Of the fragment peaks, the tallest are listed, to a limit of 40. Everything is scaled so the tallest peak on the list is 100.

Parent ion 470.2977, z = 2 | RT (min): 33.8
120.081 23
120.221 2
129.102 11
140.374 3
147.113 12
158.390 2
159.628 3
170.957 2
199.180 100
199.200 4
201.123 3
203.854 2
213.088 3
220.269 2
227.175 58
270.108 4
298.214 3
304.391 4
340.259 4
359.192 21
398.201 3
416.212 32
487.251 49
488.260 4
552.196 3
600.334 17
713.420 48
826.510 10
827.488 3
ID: ILLIAGPDK (confidence 99%)
PTMs: none | Formula: C44H78N10O12 | Precursor mass error: +0.8 ppm | Explained intensity: 86% | Bonds covered: 7 of 8 | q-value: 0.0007 | Protein: Uncharacterized protein (PCOR1329_LOCUS41295, A0ABN9TQY6) | Residues: 213-221 | Measured neutral mass: 938.581 Da | Order not fixed by the main ion series: P7-D8
Fragment annotation:
y1-H2O 129.102
y1 147.113
a2 199.180
internal PD 213.088
b2 227.175
internal GPD 270.108
internal LIA 298.214
b3 340.259
y3 359.192
y4-H2O 398.201
y4 416.212
y5 487.251
y6 600.334
y7 713.420
y8 826.510

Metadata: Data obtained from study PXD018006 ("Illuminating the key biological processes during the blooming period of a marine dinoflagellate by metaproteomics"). Sampled organism(s): Prorocentrum donghaiense. Sample details: material: cells (field phytoplankton); setting: coastal sea, dinoflagellate bloom area; extract: tryptic peptides, high-pH reversed-phase fraction. Enzyme: trypsin. Data were collected with HCD fragmentation on Q Exactive HF.